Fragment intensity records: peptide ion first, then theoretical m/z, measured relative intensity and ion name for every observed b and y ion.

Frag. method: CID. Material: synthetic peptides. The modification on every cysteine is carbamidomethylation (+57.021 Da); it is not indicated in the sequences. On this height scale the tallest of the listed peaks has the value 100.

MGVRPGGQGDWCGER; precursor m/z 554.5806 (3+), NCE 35
175.119(4) [y1]  181.095(1) [y3(2+)]
189.069(3) [b2]  261.110(3) [y4(2+)]
271.149(1) [b5(2+)]  288.138(3) [b3]
304.162(2) [y2]  328.171(3) [b7(2+)]
354.150(11) [y5(2+)]  361.183(17) [y3]
392.200(16) [b8(2+)]  411.664(4) [y6(2+)]
420.711(8) [b9(2+)]  440.174(10) [y7(2+)]
444.239(18) [b4]  478.224(28) [b10(2+)]
504.204(6) [y8(2+)]  521.214(34) [y4]
532.714(43) [y9(2+)]  541.292(7) [b5]
561.225(1) [y10(2+)]  571.264(17) [b11(2+)]
598.313(3) [b6]  609.751(31) [y11(2+)]
651.279(19) [b12(2+)]  655.334(3) [b7]
679.790(4) [b13(2+)]  687.802(26) [y12(2+)]
707.293(22) [y5]  737.336(34) [y13(2+)]
744.311(7) [b14(2+)]  765.847(100) [y14(2+)]
783.393(15) [b8]  822.320(9) [y6]
840.414(3) [b9]  879.341(15) [y7]
955.441(6) [b10]  1007.400(1) [y8]
1064.421(1) [y9]  1121.443(1) [y10]
1141.521(1) [b11]  1218.496(1) [y11]

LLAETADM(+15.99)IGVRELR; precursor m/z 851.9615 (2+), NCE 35
288.203(61) [y2]  298.213(3) [b3]
417.246(10) [y3]  427.255(5) [b4]
495.282(84) [y8(2+)]  528.303(9) [b5]
552.795(4) [y9(2+)]  573.347(8) [y4]
588.314(4) [y10(2+)]  599.340(6) [b6]
638.838(39) [y11(2+)]  672.415(4) [y5]
703.359(8) [y12(2+)]  708.364(4) [b13(2+)]
714.367(66) [b7]  729.437(12) [y6]
738.877(6) [y13(2+)]  764.906(2) [b14(2+)]
795.419(5) [y14(2+)]  842.521(100) [y7]
861.402(2) [b8]  974.486(3) [b9]
989.556(72) [y8]  1031.508(2) [b10]
1104.583(4) [y9]  1130.576(7) [b11]
1175.620(2) [y10]  1276.668(1) [y11]
1286.677(5) [b12]  1405.710(1) [y12]
1415.720(54) [b13]  1528.804(17) [b14]

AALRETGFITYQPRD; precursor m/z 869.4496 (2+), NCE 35
290.146(2) [y2]  350.193(8) [b7(2+)]
387.199(5) [y3]  412.267(10) [b4]
446.730(3) [y7(2+)]  480.269(3) [b9(2+)]
515.257(9) [y4]  520.264(1) [y8(2+)]
541.309(2) [b5]  599.299(4) [y10(2+)]
612.325(5) [b11(2+)]  642.357(4) [b6]
676.354(5) [b12(2+)]  678.321(22) [y5]
699.378(10) [b7]  779.368(14) [y6]
798.412(17) [y13(2+)]  802.931(100) [b14(2+)]
833.931(18) [y14(2+)]  892.452(7) [y7]
959.531(7) [b9]  1039.521(6) [y8]
1060.579(40) [b10]  1096.542(6) [y9]
1197.590(13) [y10]  1223.642(5) [b11]
1326.632(7) [y11]  1351.700(15) [b12]
1604.854(1) [b14]

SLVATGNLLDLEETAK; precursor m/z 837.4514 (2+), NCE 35
300.192(10) [b3]  319.198(8) [y3]
371.229(10) [b4]  448.240(24) [y4]
472.277(10) [b5]  516.285(1) [y9(2+)]
529.298(4) [b6]  573.306(1) [y10(2+)]
577.283(30) [y5]  601.817(1) [y11(2+)]
643.341(6) [b7]  652.341(8) [y12(2+)]
687.859(35) [y13(2+)]  690.367(23) [y6]
737.393(57) [y14(2+)]  756.425(30) [b8]
793.935(2) [y15(2+)]  805.394(99) [y7]
869.509(18) [b9]  918.478(100) [y8]
984.536(12) [b10]  1031.562(29) [y9]
1097.620(13) [b11]  1145.605(33) [y10]
1202.626(84) [y11]  1226.663(19) [b12]
1303.674(54) [y12]  1355.705(11) [b13]
1374.711(42) [y13]  1456.753(7) [b14]
1473.780(4) [y14]  1527.790(4) [b15]

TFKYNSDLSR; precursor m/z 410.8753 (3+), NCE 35
175.119(2) [y1]  188.121(2) [y3(2+)]
189.113(1) [b3(2+)]  245.635(2) [y4(2+)]
249.123(17) [b2]  262.151(22) [y2]
270.644(1) [b4(2+)]  289.151(5) [y5(2+)]
327.666(2) [b5(2+)]  346.172(1) [y6(2+)]
371.182(5) [b6(2+)]  375.235(41) [y3]
377.218(2) [b3]  427.704(1) [y7(2+)]
428.695(26) [b7(2+)]  485.237(3) [b8(2+)]
490.262(24) [y4]  491.751(100) [y8(2+)]
528.753(1) [b9(2+)]  540.282(1) [b4]
565.285(44) [y9(2+)]  577.294(7) [y5]
654.325(4) [b5]  691.337(1) [y6]
741.357(2) [b6]  854.400(2) [y7]
856.384(3) [b7]

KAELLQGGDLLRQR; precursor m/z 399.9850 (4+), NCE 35
152.092(1) [y2(2+)]  165.095(1) [b3(2+)]
175.119(2) [y1]  191.459(1) [y4(3+)]
200.139(1) [b2]  221.637(1) [b4(2+)]
229.154(1) [y5(3+)]  230.143(1) [y3(2+)]
278.179(16) [b5(2+)]  286.503(2) [y7(3+)]
286.685(2) [y4(2+)]  303.178(1) [y2]
305.510(6) [y8(3+)]  329.182(2) [b3]
342.208(48) [b6(2+)]  343.227(7) [y5(2+)]
348.197(43) [y9(3+)]  370.719(4) [b7(2+)]
385.891(4) [y10(3+)]  400.741(1) [y6(2+)]
423.586(2) [y11(3+)]  429.251(8) [y7(2+)]
432.254(1) [b12(3+)]  442.266(62) [b4]
457.762(100) [y8(2+)]  474.940(1) [b13(3+)]
490.279(2) [y13(3+)]  513.285(32) [b10(2+)]
521.791(60) [y9(2+)]  555.350(29) [b5]
572.363(6) [y4]  578.333(1) [y10(2+)]
647.878(1) [b12(2+)]  683.409(1) [b6]
685.447(1) [y5]  699.397(1) [y12(2+)]
740.430(1) [b7]

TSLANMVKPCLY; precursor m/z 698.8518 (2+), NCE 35
295.165(4) [y2]  302.171(2) [b3]
373.208(6) [b4]  423.231(1) [b8(2+)]
455.196(2) [y3]  487.251(4) [b5]
512.751(2) [y8(2+)]  551.773(4) [b10(2+)]
552.249(100) [y4]  604.812(12) [y10(2+)]
608.315(12) [b11(2+)]  618.292(16) [b6]
648.328(2) [y11(2+)]  680.344(80) [y5]
717.360(38) [b7]  779.412(46) [y6]
845.455(52) [b8]  910.453(16) [y7]
942.508(1) [b9]  1024.495(22) [y8]
1095.533(10) [y9]  1102.538(6) [b10]
1208.617(3) [y10]  1215.622(4) [b11]

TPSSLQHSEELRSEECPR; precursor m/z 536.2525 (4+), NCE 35
175.119(1) [y1]  199.108(9) [b2]
216.605(1) [y3(2+)]  272.172(1) [y2]
281.126(1) [y4(2+)]  286.140(1) [b3]
345.647(1) [y5(2+)]  349.506(1) [y8(3+)]
373.172(1) [b4]  376.190(3) [b7(2+)]
389.163(1) [y6(2+)]  392.521(1) [y9(3+)]
419.706(2) [b8(2+)]  432.202(1) [y3]
464.546(2) [y11(3+)]  467.214(1) [y7(2+)]
484.228(1) [b9(2+)]  486.256(1) [b5]
510.232(8) [y12(3+)]  523.756(23) [y8(2+)]
548.749(2) [b10(2+)]  552.918(3) [y13(3+)]
561.245(1) [y4]  570.936(1) [b15(3+)]
588.277(5) [y9(2+)]  590.613(6) [y14(3+)]
605.291(1) [b11(2+)]  614.314(3) [b6]
619.623(19) [y15(3+)]  624.279(1) [b16(3+)]
648.634(100) [y16(3+)]  652.799(10) [y10(2+)]
656.630(1) [b17(3+)]  680.985(12) [y17(3+)]
683.341(1) [b12(2+)]  690.288(1) [y5]
696.315(24) [y11(2+)]  751.373(1) [b7]
764.844(9) [y12(2+)]  777.320(1) [y6]
791.379(1) [b14(2+)]  828.873(2) [y13(2+)]
838.405(1) [b8]  855.900(1) [b15(2+)]
933.421(1) [y7]  935.915(1) [b16(2+)]
967.448(1) [b9]  972.447(1) [y16(2+)]
984.442(1) [b17(2+)]  1046.505(1) [y8]
1096.491(1) [b10]  1209.575(1) [b11]

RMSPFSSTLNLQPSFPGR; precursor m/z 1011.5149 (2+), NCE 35
288.149(1) [b2]  329.193(19) [y3]
375.181(25) [b3]  472.234(4) [b4]
476.262(18) [y4]  504.253(4) [b9(2+)]
508.270(6) [y9(2+)]  561.274(6) [b10(2+)]
563.294(8) [y5]  615.336(17) [y11(2+)]
619.302(3) [b5]  658.852(5) [y12(2+)]
660.346(96) [y6]  702.367(6) [y13(2+)]
706.334(14) [b6]  730.372(8) [b13(2+)]
773.888(17) [b14(2+)]  788.405(26) [y7]
824.428(44) [y15(2+)]  847.422(20) [b15(2+)]
867.944(13) [y16(2+)]  901.489(30) [y8]
924.459(10) [b17(2+)]  933.464(8) [y17(2+)]
1007.498(1) [b9]  1015.532(7) [y9]
1121.541(31) [b10]  1128.616(22) [y10]
1229.664(18) [y11]  1234.625(33) [b11]
1316.696(32) [y12]  1362.683(100) [b12]
1403.728(8) [y13]  1459.736(3) [b13]
1546.768(20) [b14]  1550.796(7) [y14]
1647.849(31) [y15]  1693.837(54) [b15]
1734.881(13) [y16]  1847.911(22) [b17]
1865.921(22) [y17]

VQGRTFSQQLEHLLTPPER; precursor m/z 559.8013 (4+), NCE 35
175.119(1) [y1]  201.111(1) [y3(2+)]
221.132(1) [b4(2+)]  228.134(5) [b2]
249.637(5) [y4(2+)]  271.656(1) [b5(2+)]
285.156(1) [b3]  300.161(3) [y5(2+)]
304.162(1) [y2]  321.519(1) [y8(3+)]
345.190(1) [b6(2+)]  388.706(1) [b7(2+)]
401.214(4) [y3]  402.228(1) [y10(3+)]
413.245(2) [y7(2+)]  441.257(1) [b4]
452.735(1) [b8(2+)]  471.241(6) [b12(3+)]
481.775(5) [y8(2+)]  487.600(1) [y12(3+)]
498.267(19) [y4]  508.935(10) [b13(3+)]
516.611(6) [y13(3+)]  516.765(6) [b9(2+)]
542.305(28) [b5]  546.296(11) [y9(2+)]
546.630(11) [b14(3+)]  565.634(1) [y14(3+)]
573.307(2) [b10(2+)]  580.313(11) [b15(3+)]
599.315(12) [y5]  599.316(12) [y15(3+)]
602.838(7) [y10(2+)]  612.664(1) [b16(3+)]
645.015(1) [b17(3+)]  651.350(2) [y16(3+)]
666.867(7) [y11(2+)]  670.357(100) [y17(3+)]
688.029(1) [b18(3+)]  689.373(4) [b6]
706.357(14) [b12(2+)]  713.043(16) [y18(3+)]
730.896(5) [y12(2+)]  762.900(12) [b13(2+)]
774.412(4) [y13(2+)]  776.405(2) [b7]
819.442(9) [b14(2+)]  825.483(2) [y7]
847.947(1) [y14(2+)]  898.471(1) [y15(2+)]
904.464(1) [b8]  918.492(1) [b16(2+)]
962.542(1) [y8]  1032.522(1) [b9]
1069.061(1) [y18(2+)]  1274.649(1) [b11]

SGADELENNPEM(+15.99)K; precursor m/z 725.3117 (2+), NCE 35
216.098(1) [b3]  294.148(9) [y2]
331.125(10) [b4]  423.191(4) [y3]
439.190(1) [y7(2+)]  460.167(9) [b5]
495.732(2) [y8(2+)]  520.244(100) [y4]
560.253(1) [y9(2+)]  573.251(15) [b6]
617.766(4) [y10(2+)]  634.286(34) [y5]
653.285(6) [y11(2+)]  681.796(4) [y12(2+)]
702.294(19) [b7]  748.329(61) [y6]
816.337(12) [b8]  877.372(57) [y7]
930.380(39) [b9]  990.456(31) [y8]
1027.433(3) [b10]  1119.499(14) [y9]
1156.475(7) [b11]  1234.526(3) [y10]
1303.511(13) [b12]  1305.563(1) [y11]